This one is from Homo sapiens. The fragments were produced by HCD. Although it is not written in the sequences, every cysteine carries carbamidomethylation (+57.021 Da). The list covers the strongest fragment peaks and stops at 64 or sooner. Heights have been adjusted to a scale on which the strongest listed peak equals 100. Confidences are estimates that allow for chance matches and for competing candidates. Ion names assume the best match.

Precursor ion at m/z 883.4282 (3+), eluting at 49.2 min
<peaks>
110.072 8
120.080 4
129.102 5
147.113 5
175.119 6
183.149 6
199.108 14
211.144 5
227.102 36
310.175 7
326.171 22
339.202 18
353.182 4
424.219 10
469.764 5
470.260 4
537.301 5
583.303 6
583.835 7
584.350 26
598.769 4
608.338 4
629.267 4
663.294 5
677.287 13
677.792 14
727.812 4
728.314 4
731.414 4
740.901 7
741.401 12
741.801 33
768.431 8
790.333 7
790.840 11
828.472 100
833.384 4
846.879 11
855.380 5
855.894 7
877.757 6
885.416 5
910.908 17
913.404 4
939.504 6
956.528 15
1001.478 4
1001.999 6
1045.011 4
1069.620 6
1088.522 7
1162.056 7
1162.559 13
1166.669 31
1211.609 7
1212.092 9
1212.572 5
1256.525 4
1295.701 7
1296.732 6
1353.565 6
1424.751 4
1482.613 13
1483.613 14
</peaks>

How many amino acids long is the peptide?
Its length is 23 residues.

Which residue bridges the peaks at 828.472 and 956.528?
Between the peaks lies a gap of 128.056, matching glutamine (Q), for which the residue mass is 128.059.

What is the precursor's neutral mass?
By the relation M = (m/z − 1.00728) × 3, M is 2647.263 Da.

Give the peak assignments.
175.119 y1 +R; 584.350 y5; 731.414 y6 +F; 828.472 y7 +P; 956.528 y8 +Q; 1069.620 y9 +L; 1166.669 y10 +P; 583.835 y10(2+); 1295.701 y11 +E; 1424.751 y12 +E; 1045.011 y18(2+); 1088.522 y19(2+) +S; 1162.056 y20(2+) +F; 227.102 b2 +PE; 326.171 b3 +V; 913.404 b8; 1353.565 b12; 677.287 b12(2+); 1482.613 b13 +E; 741.801 b13(2+); 790.333 b14(2+) +P; 846.879 b15(2+) +L; 910.908 b16(2+) +Q; 939.504 y8-NH3; 470.260 y8-NH3(2+); 199.108 a2; 877.757 prec-NH3(3+); 183.149 int. PL-CO; 211.144 int. PL; 339.202 int. PLQ; 110.072 imm(H); 120.080 imm(F); 677.792 b12(2+) isotope; 790.840 b14(2+) isotope; 1162.559 y20(2+) isotope; 1483.613 b13 isotope

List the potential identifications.
PEVFSSHESSHEEPLQPFPQLAR 0.99

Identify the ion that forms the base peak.
The ion y7 gives the peak at m/z 828.472; it corresponds to the last 7 residues (PFPQLAR), charge 1+.

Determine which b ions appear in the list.
b2, b3, b8, b12, b13, b14, b15 and b16.

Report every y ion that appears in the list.
y1, y5, y6, y7, y8, y9, y10, y11, y12, y18, y19 and y20.